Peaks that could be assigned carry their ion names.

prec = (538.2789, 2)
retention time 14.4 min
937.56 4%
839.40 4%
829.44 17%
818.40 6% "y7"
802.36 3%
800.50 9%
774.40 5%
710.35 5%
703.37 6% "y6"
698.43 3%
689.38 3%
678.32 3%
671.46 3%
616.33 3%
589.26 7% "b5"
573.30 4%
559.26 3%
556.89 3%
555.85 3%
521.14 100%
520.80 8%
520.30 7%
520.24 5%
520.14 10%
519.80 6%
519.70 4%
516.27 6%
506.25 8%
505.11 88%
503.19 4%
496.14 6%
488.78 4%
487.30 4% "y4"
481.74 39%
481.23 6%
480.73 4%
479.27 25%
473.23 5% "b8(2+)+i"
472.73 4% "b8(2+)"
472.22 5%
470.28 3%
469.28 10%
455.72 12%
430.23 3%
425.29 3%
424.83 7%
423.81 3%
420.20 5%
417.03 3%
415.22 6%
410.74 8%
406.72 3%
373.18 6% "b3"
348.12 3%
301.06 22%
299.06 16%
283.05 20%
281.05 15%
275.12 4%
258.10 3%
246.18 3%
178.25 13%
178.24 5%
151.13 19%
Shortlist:
- TRDSEAQRL (0.90)
Theoretical neutral mass: 1074.5418 Da
Intensity explained: 6%
Cleavages seen: 4 of 8
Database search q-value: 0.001
Taxon: Homo sapiens
Observed mass: 1074.543 Da
Residues the ladder does not order: T1-R2, S4-E5, A6-R8

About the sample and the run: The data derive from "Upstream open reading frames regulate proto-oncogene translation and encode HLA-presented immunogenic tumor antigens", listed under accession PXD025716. Origin (species): Homo sapiens. Immunopeptidome study searching for HLA class I ligands derived from upstream open reading frames (uORFs) in malignant and benign tissues to find tumor-associated antigens. This deposit holds only benign CD34-enriched hematopoietic progenitor cells from five donors, each measured in 3 to 5 technical replicate injections. Recorded for this sample: material: CD34-enriched hematopoietic progenitor cells from mobilized blood; clinical group: benign (no hematological malignancy); extract: HLA class I peptides (W6/32 immunoaffinity); method: nano-LC-MS/MS, Orbitrap Fusion Lumos, CID, positive. No protease was added before measurement. The data were collected using CID fragmentation.